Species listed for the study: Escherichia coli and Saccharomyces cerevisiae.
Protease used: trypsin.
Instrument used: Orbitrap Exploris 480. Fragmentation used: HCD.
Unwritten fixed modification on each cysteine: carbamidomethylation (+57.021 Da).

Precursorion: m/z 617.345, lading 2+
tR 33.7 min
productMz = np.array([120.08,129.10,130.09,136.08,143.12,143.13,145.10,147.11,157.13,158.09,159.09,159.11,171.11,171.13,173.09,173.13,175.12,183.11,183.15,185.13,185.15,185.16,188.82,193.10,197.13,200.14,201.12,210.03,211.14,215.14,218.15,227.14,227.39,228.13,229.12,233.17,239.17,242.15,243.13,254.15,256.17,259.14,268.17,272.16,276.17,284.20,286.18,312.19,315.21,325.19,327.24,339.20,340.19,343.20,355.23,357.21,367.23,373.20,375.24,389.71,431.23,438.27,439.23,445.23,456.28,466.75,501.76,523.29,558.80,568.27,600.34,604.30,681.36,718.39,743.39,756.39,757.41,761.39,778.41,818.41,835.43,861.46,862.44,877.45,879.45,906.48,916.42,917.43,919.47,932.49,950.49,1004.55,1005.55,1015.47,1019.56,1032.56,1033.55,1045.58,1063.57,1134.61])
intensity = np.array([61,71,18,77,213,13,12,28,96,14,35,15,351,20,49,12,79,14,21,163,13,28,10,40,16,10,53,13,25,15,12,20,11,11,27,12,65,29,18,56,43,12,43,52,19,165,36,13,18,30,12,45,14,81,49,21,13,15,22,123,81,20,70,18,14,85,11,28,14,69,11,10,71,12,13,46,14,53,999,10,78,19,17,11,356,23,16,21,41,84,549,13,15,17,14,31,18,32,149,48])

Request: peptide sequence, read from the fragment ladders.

Since the precursor at m/z 617.345 has charge 2+, its neutral mass is 1232.675 Da.

y series, C-terminal residue first, counted from water plus a proton (19.018):
y1 175.12: +156.10 = R
y2 276.17: +101.05 = T
y3 439.23: +163.06 = Y
y4 568.27: +129.04 = E
y5 681.36: +113.09 = L/I
y6 778.41: +97.05 = P
y7 879.45: +101.04 = T
y8 950.49: +71.04 = A
y9 1063.57: +113.08 = L/I
y10 1134.61: +71.04 = A
Last y ion to whole peptide (MH+): 99.07 = V

Reading the b ions from the N-terminus, with a proton (1.007) as the start:
b2 171.11: +170.10 = a gap that may be A + V, or G + L/I (this step gives no order)
b3 284.20: +113.09 = L/I
b4 355.23: +71.03 = A
b5 456.28: +101.05 = T

We match the spectrum to VAIATPIEYTR, calculated mass 1232.676 Da. These steps cannot tell L from I.

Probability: 0.99
Fragment ions:
- y1, 175.12
- y2, 276.17
- y3, 439.23
- y4, 568.27
- y5, 681.36
- y6, 778.41
- y6 2+, 389.71
- y7, 879.45
- y8, 950.49
- y9, 1063.57
- y10, 1134.61
- b2, 171.11
- b3, 284.20
- b4, 355.23
- b5, 456.28
- y1-NH3, 158.09
- y2-NH3, 259.14
- y7-H2O 2+, 431.23
- y8-H2O, 932.49
- y8-H2O 2+, 466.75
- y9-H2O 2+, 523.29
- y10-H2O 2+, 558.80
- b5-H2O, 438.27
- a2, 143.12
- a4, 327.24
- AT-CO internal, 145.10
- AI-CO internal, 157.13
- AT internal, 173.09
- PI-CO internal, 183.15
- AI internal, 185.13
- PI internal, 211.14
- IE-CO internal, 215.14
- IE internal, 243.13
- AIA internal, 256.17
- IAT-H2O internal, 268.17
- IAT internal, 286.18
- TPI internal, 312.19
- PIE internal, 340.19
- AIAT internal, 357.21
- PIEYT internal, 604.30
- imm(Y), 136.08